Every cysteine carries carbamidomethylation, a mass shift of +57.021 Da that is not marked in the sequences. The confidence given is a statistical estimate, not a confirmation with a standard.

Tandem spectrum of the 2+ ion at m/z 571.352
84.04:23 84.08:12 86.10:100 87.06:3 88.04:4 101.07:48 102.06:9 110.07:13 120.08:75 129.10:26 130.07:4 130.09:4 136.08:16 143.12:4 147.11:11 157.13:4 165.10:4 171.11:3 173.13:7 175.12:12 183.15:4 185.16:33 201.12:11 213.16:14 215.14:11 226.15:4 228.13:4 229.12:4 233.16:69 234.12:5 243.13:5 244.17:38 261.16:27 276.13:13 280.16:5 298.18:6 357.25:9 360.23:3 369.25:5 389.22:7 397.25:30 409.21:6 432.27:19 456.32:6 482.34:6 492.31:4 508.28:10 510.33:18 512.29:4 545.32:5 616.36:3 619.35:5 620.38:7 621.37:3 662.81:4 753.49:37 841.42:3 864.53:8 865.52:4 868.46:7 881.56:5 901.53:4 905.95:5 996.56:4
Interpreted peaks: 84.04 [imm. Q-17] | 84.08 [imm. K-17] | 86.10 [imm. L/I] | 101.07 [imm. Q] | 120.08 [imm. F] | 129.10 [y_1-18] | 130.09 [y_1-17] | 147.11 [y_1] | 173.13 [int(SI-28)] | 185.16 [int(IV-28)] | 201.12 [int(SI)] | 213.16 [int(IV)] | 226.15 [y_2-18] | 233.16 [a_2] | 244.17 [y_2] | 261.16 [b_2] | 276.13 [int(FQ)] | 280.16 [int(PSI-18)] | 298.18 [int(PSI)] | 357.25 [y_3] | 389.22 [b_3] | 397.25 [int(PSIV)] | 432.27 [y_8-18^2] | 456.32 [y_4] | 510.33 [int(PSIVI)] | 753.49 [y_7] | 864.53 [y_8-17]
Candidate: LFQPSIVIPK [99%]
Calculated monoisotopic mass: 1140.6907 Da; Matched intensity: 76%; Bonds covered: 6 of 9; From protein: Probable proline--tRNA ligase, mitochondrial (100122934, A0A7M7LKL4); Species: Nasonia vitripennis; Precursor neutral mass: 1140.689 Da; Order taken from the database: L1-F2, P4-I6

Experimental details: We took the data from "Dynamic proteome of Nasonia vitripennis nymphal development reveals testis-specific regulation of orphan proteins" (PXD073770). Sample species: Nasonia vitripennis. Protease: trypsin. Note that the instrument was Q Exactive HF.